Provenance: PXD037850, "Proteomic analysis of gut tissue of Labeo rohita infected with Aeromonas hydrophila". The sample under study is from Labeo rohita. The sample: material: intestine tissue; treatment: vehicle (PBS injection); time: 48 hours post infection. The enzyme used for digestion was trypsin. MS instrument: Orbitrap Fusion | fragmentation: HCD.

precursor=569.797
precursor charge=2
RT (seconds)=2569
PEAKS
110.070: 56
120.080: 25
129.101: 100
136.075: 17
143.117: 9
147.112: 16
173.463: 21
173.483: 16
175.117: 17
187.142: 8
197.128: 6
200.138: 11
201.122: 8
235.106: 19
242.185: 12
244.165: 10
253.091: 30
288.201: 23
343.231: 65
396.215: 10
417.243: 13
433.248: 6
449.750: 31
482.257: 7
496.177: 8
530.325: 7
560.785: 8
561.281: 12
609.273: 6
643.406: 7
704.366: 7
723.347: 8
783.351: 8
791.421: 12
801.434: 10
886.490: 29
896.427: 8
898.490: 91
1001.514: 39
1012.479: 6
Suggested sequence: HDNEIIELR, confident, 99%
Modified residues: none
Chemical formula: C48H79N15O17
Theoretical neutral mass: 1137.5778 Da
Backbone bonds with an ion: 7 of 8
Neutral mass: 1137.579 Da
Specificity: one end was not made by the enzyme
Order not shown by the fragments: N3-E4
Peak annotations:
175.117 → y(1)
288.201 → y(2)
417.243 → y(3)
530.325 → y(4)
643.406 → y(5)
886.490 → y(7)
1001.514 → y(8)
253.091 → b(2)
496.177 → b(4)
560.785 → precursor-H2O(2+)
561.281 → precursor-NH3(2+)
110.070 → immonium H